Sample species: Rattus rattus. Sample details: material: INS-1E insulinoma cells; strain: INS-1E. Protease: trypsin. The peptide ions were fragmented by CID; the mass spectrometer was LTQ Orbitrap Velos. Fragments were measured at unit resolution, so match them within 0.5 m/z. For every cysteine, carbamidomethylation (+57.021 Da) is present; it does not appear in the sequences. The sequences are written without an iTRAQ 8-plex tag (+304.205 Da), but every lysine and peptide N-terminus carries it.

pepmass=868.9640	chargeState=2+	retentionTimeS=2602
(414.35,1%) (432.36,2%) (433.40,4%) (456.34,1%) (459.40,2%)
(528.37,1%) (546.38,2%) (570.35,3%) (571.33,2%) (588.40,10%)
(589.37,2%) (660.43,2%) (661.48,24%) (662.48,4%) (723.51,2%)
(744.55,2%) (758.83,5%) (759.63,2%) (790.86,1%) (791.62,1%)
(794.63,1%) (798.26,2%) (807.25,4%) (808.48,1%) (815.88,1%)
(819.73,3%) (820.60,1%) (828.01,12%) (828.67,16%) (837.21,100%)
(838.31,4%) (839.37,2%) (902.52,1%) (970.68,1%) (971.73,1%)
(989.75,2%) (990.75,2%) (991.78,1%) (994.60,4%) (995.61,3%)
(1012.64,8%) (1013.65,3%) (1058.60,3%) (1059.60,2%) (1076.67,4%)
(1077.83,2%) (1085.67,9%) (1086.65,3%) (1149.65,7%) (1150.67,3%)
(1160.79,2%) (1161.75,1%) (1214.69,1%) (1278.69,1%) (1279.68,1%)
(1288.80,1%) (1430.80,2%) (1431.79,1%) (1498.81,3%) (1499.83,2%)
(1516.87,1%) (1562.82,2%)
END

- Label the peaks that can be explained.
  - 433.40: b(1)
- 459.40: y(3)
- 570.35: y(4)-H2O
- 588.40: y(4)
- 589.37: y(4) isotope
- 661.48: b(3)
- 662.48: b(3) isotope
- 1058.60: y(8)-H2O
- 1076.67: y(8)
- 1077.83: y(8) isotope
- 1149.65: b(7)
- 1150.67: b(7) isotope

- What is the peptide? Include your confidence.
  * QLDM[Oxidation]ILDEQRR | 0.99

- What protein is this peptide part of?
  Protein ERGIC-53 (Lman1, Q62902, Rattus norvegicus), residues 359 to 369.

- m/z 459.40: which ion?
  Identity of m/z 459.40: y(3) - the last 3 residues (QRR), charge 1+.

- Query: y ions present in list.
  y3, y4 and y8.